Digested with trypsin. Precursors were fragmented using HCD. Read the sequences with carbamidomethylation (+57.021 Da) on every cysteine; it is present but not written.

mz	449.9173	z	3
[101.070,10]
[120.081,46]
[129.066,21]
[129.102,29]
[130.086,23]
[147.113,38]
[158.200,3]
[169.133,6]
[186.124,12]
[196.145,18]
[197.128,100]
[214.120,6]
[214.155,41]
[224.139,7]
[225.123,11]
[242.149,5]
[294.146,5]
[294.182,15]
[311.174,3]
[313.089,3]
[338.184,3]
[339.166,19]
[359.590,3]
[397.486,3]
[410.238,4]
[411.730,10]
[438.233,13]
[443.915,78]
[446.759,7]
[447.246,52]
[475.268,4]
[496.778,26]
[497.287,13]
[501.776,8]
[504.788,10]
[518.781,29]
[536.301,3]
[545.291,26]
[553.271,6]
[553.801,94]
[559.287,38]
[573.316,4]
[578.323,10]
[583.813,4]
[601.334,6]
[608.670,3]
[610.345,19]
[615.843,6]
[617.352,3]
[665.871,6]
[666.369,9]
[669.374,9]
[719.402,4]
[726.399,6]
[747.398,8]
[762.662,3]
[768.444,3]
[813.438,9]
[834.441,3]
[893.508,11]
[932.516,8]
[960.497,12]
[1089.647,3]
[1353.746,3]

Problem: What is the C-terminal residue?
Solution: Lysine, K.

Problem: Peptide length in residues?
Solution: Number of residues: 12.

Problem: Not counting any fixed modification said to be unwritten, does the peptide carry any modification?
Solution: Nope.

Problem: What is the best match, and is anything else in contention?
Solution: QINVARLDGSFK (prob. 0.99)

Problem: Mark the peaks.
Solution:
m/z 101.070: a1
m/z 120.081: imm. F
m/z 129.102: y1-H2O
m/z 130.086: y1-NH3
m/z 147.113: y1
m/z 186.124: NV-CO internal
m/z 214.120: NV internal
m/z 214.155: a2
m/z 224.139: b2-H2O
m/z 225.123: b2-NH3
m/z 242.149: b2
m/z 294.182: y2
m/z 338.184: b3-H2O
m/z 339.166: b3-NH3
m/z 411.730: y7²⁺
m/z 438.233: y4
m/z 443.915: prec-H2O³⁺
m/z 446.759: b8-H2O²⁺
m/z 447.246: y8²⁺
m/z 475.268: b9-H2O²⁺
m/z 496.778: y9²⁺
m/z 518.781: b10-H2O²⁺
m/z 545.291: y10-NH3²⁺
m/z 553.271: y5
m/z 553.801: y10²⁺
m/z 601.334: y11-H2O²⁺
m/z 610.345: y11²⁺